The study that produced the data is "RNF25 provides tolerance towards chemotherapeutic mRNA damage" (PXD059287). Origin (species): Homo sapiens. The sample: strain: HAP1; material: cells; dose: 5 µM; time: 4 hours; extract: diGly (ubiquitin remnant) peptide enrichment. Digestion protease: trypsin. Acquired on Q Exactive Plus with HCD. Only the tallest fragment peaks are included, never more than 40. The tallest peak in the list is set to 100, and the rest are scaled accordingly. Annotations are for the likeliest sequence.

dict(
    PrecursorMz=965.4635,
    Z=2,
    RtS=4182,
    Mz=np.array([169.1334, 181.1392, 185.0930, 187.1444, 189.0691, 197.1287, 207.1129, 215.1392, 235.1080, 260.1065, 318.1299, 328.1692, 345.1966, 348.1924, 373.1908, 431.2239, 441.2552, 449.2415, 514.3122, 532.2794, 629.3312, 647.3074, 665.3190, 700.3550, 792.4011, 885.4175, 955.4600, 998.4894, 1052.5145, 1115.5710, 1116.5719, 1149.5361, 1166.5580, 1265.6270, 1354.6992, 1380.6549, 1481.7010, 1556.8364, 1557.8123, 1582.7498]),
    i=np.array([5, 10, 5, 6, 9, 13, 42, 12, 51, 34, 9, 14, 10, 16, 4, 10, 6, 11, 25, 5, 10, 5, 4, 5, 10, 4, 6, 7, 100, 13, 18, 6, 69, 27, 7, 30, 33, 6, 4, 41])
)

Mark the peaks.
181.1392 [y1+]; 187.1444 [internal IT-CO]; 197.1287 [internal IT-H2O]; 207.1129 [a2+]; 215.1392 [internal IT]; 235.1080 [b2+]; 318.1299 [internal TTD]; 348.1924 [b3+]; 449.2415 [b4+]; 514.3122 [y4+]; 532.2794 [b5-H2O+]; 629.3312 [y5+]; 647.3074 [b6-H2O+]; 665.3190 [b6+]; 792.4011 [y6+]; 955.4600 [y7+]; 1052.5145 [y8+]; 1149.5361 [y9-NH3+]; 1166.5580 [y9+]; 1265.6270 [y10+]; 1380.6549 [y11+]; 1481.7010 [y12+]; 1582.7498 [y13+]

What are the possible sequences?
* SFITTDVNPYYDSFVR[Label:13C(6)] | 90%

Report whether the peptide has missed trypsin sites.
It has none.

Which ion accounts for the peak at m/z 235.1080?
m/z 235.1080 is identified as b2+, representing the first 2 residues (SF), charge 1+.

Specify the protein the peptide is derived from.
Leucine--tRNA ligase, cytoplasmic (LARS1, Q9P2J5), residues 204 to 219.

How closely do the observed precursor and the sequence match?
The computed m/z is 965.4699; the error is therefore -6.6 ppm.